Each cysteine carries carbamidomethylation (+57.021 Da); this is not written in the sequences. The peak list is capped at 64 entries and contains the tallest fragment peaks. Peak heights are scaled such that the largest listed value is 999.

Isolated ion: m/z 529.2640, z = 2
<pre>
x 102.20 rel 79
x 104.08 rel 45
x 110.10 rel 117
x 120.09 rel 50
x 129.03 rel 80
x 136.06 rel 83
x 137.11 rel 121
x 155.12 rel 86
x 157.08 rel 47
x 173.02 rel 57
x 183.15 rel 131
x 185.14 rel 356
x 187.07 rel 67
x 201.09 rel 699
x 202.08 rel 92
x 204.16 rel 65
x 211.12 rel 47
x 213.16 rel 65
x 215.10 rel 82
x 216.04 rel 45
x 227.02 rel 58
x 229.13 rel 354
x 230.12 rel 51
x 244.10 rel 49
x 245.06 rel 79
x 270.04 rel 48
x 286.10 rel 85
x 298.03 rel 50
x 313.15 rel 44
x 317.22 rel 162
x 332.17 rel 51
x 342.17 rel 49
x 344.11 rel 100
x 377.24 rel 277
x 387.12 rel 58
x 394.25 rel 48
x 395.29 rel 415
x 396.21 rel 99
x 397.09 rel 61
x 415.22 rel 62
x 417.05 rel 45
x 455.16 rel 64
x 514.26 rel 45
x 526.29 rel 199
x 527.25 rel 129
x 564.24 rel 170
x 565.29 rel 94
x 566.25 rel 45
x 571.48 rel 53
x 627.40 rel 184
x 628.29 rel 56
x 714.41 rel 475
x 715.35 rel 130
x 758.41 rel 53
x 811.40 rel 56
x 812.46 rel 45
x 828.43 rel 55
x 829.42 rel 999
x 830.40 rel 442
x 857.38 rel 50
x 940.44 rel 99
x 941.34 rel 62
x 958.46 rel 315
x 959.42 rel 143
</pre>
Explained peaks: 185.14 -> y1 +R(+10), 395.29 -> y3 +PI, 526.29 -> y4 +M, 627.40 -> y5 +T, 714.41 -> y6 +S, 829.42 -> y7 +D, 415.22 -> y7^2+, 958.46 -> y8 +E, 229.13 -> b2 +VE, 344.11 -> b3 +D, 377.24 -> y3-18, 811.40 -> y7-18, 940.44 -> y8-18, 211.12 -> b2-18, 514.26 -> b5-18, 201.09 -> a2, 104.08 -> Imm-M, 396.21 -> y3 M+1, 628.29 -> y5 M+1, 715.35 -> y6 M+1, 830.40 -> y7 M+1, 959.42 -> y8 M+1
Suggested sequence: VEDSTMPIR(+10)
Probability correct: 99%
PTMs: a heavy SILAC label on R9
Matched intensity: 65%
Protein's organism: Homo sapiens
Order taken from the database: P7-I8

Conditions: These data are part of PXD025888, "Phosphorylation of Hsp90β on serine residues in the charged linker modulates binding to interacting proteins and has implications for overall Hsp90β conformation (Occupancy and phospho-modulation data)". The sample originates from Homo sapiens. Instrument used: Orbitrap Fusion. Fragments were measured at unit resolution, so match them within 0.5 m/z.